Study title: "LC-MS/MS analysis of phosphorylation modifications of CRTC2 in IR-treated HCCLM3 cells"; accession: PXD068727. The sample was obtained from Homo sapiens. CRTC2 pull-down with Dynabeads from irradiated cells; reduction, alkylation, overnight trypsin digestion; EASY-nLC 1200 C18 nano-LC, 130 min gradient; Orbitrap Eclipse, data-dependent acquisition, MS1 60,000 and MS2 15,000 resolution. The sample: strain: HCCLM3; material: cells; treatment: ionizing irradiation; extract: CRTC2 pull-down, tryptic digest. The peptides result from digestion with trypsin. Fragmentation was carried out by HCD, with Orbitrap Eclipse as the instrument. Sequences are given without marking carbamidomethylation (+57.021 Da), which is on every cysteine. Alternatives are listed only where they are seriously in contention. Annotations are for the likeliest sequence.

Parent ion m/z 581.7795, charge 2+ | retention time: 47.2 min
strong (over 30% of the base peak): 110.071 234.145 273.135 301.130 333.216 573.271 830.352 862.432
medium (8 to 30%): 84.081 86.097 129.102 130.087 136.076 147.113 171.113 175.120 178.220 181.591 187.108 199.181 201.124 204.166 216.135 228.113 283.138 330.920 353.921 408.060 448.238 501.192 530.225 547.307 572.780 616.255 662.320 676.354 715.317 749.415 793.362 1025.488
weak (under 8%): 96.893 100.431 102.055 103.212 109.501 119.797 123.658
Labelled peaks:
mz,ion
147.11,y(1)
234.15,y(2)
333.22,y(3)
448.24,y(4)
547.31,y(5)
676.35,y(6)
862.43,y(7)
1025.49,y(8)
301.13,b(2)
616.26,b(4)
715.32,b(5)
830.35,b(6)
129.10,y(1)-H2O
130.09,y(1)-NH3
216.14,y(2)-H2O
273.14,a(2)
572.78,precursor-H2O++
573.27,precursor-NH3++
187.11,internal-VS
530.23,internal-WEVD
84.08,imm(K-NH3)
102.06,imm(E)
110.07,imm(H)
136.08,imm(Y)
Sequence: HYWEVDVSK (0.99)
Modifications: none
Formula: C54H75N13O16
Monoisotopic mass: 1161.5455 Da
Precursor mass error: -0.9 ppm
Matched intensity: 75%
Bonds covered: 8 of 8
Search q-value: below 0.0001
Order not fixed by the main ion series: none